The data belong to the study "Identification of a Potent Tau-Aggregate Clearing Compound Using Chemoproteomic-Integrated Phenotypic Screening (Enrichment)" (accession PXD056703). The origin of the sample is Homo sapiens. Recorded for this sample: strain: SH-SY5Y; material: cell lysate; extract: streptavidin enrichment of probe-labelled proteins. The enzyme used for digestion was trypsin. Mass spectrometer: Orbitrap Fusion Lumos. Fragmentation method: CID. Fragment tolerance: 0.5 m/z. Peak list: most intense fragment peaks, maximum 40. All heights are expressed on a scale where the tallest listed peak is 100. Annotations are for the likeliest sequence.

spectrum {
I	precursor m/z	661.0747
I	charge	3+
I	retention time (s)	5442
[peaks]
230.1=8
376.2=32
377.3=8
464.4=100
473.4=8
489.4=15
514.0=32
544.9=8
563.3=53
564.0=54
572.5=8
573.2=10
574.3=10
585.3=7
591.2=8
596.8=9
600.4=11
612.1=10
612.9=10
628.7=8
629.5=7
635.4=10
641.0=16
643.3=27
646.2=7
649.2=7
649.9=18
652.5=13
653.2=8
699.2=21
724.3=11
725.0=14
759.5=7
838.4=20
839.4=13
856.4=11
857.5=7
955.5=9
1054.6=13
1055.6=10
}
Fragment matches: y1 = 376.2, y1+i = 377.3, y4(2+) = 464.4, y2 = 473.4, y5(2+) = 514.0, y6(2+) = 563.3, b5 = 585.3, y7(2+) = 612.9, y9(2+) = 699.2, b8-H2O = 838.4, b8-H2O+i = 839.4, b8 = 856.4, b8+i = 857.5, b9 = 955.5, b10 = 1054.6, b10+i = 1055.6
Putative IDs: {"DVQEIATVVVPK[+229.1629]PK[+229.1629]": 0.99}
Molecular formula: C85[13C]8H159N19[15N]2O25
Monoisotopic mass: 1980.2025 Da
Mass error: -0.1 ppm
Share of listed intensity explained: 54%
Backbone bonds with an ion: 7 of 13
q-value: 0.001
From protein: Protein LLP homolog (LLPH, Q9BRT6)
Residues: 43-56
Residues whose order the peaks leave open: D1-I5, A6-T7, P11-K12